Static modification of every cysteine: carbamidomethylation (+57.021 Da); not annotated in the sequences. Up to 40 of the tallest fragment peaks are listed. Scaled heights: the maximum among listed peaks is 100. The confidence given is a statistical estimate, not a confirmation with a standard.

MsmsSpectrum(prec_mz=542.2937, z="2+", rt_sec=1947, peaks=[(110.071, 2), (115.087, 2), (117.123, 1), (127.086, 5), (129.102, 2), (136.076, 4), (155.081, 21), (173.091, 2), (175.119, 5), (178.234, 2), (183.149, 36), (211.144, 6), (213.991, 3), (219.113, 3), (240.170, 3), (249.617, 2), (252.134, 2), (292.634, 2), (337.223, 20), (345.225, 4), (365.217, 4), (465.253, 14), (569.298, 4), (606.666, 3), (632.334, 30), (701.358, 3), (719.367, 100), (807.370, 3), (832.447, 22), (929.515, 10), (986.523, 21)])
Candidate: PGPISGTEGLR
Conf.: confident
Next best: n/a
PTMs: none
Formula: C46H78N14O16
Cleavages seen: 7 of 10
Organism: Homo sapiens
Neutral mass: 1082.573 Da
Marked peaks:
719.367 → y7
183.149 → int PI-CO
632.334 → y6
832.447 → y8
155.081 → b2
986.523 → y10
337.223 → a4
465.253 → y9++
929.515 → y9
211.144 → int PI
175.119 → y1
127.086 → a2
365.217 → b4
345.225 → y3
701.358 → y7-H2O
252.134 → b3

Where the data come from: Source species: Homo sapiens. Peptide fragmentation: HCD.